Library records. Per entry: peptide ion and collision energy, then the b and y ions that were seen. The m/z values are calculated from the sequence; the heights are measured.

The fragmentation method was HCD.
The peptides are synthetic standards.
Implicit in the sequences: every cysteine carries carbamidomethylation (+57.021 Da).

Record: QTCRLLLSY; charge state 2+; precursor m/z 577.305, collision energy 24
182.081(72.02) = y1+
230.114(5.00) = b2+
269.113(100.00) = y2+
382.197(16.00) = y3+
386.710(14.00) = b6++
443.252(18.99) = b7++
486.768(35.01) = b8++
659.329(8.00) = b5+
772.413(32.01) = b6+
885.497(64.99) = b7+
924.497(12.00) = y7+
972.530(18.99) = b8+
1025.545(5.00) = y8+

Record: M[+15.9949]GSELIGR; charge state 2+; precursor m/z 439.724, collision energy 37
175.119(52.98) = y1+
205.064(56.01) = b2+
229.658(2.00) = y4++
232.140(99.02) = y2+
292.096(9.00) = b3+
345.224(100.00) = y3+
421.139(2.00) = b4+
458.309(98.00) = y4+
587.351(64.01) = y5+
674.383(46.00) = y6+
731.405(56.01) = y7+

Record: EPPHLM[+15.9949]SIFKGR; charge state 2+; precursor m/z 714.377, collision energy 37
175.119(56.74) = y1+
227.103(29.74) = b2+
232.140(37.84) = y2+
360.235(29.74) = y3+
461.214(8.11) = b4+
507.304(54.05) = y4+
552.803(54.05) = y9++
574.298(8.11) = b5+
601.329(64.84) = y10++
620.388(21.62) = y5+
649.856(64.84) = y11++
707.420(100.00) = y6+
854.455(43.24) = y7+
967.539(59.47) = y8+
1104.598(24.33) = y9+
1201.651(48.66) = y10+

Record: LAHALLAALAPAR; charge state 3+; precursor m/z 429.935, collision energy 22
172.108(16.00) = y3++
175.119(5.00) = y1+
185.128(12.00) = b2+
207.627(10.00) = y4++
246.156(3.00) = y2+
264.169(8.00) = y5++
299.687(4.00) = y6++
322.187(1.00) = b3+
343.209(100.00) = y3+
345.719(6.00) = b7++
381.237(18.01) = b8++
393.224(4.00) = b4+
414.246(81.01) = y4+
437.779(12.00) = b9++
473.298(1.00) = b10++
506.309(11.00) = b5+
527.330(41.99) = y5+
598.367(16.00) = y6+
619.393(14.00) = b6+
669.404(5.00) = y7+
690.430(34.01) = b7+
761.467(77.98) = b8+
874.551(14.00) = b9+
945.588(2.00) = b10+

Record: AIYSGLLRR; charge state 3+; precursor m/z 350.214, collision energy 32
175.119(45.00) = y1+
185.128(7.00) = b2+
222.656(1.00) = y3++
279.198(4.00) = y4++
307.708(9.00) = y5++
331.220(2.00) = y2+
351.224(31.01) = y6++
432.756(100.00) = y7++
444.304(4.00) = y3+
489.298(7.00) = y8++
557.388(2.00) = y4+
614.410(8.00) = y5+
701.442(12.00) = y6+

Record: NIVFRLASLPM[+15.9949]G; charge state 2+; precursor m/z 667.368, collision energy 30
223.075(10.00) = y2+
320.127(100.00) = y3+
327.203(2.00) = b3+
433.212(4.00) = y4+
474.271(1.00) = b4+
630.372(3.00) = b5+
743.456(1.00) = b6+
814.493(7.00) = b7+
860.466(2.00) = y8+
901.525(10.00) = b8+
1007.534(4.00) = y9+
1014.609(62.99) = b9+

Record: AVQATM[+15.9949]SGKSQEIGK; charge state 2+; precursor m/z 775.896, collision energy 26
147.113(10.00) = y1+
171.113(12.50) = b2+
204.134(54.98) = y2+
299.171(30.00) = b3+
317.218(35.01) = y3+
370.208(20.00) = b4+
446.261(7.50) = y4+
471.256(7.50) = b5+
574.320(5.00) = y5+
591.295(12.50) = y11++
617.790(22.50) = b12++
618.292(15.00) = b6+
626.814(27.49) = y12++
661.352(20.00) = y6+
674.332(5.00) = b13++
690.843(100.00) = y13++
702.843(5.00) = b14++
705.324(7.50) = b7+
740.377(10.00) = y14++
789.446(5.00) = y7+
846.468(15.00) = y8+
890.440(7.50) = b9+
933.500(25.00) = y9+
977.472(5.00) = b10+
1080.535(17.50) = y10+
1105.531(5.00) = b11+
1181.583(25.00) = y11+
1234.573(25.00) = b12+
1252.620(22.50) = y12+
1347.657(27.49) = b13+
1404.679(5.00) = b14+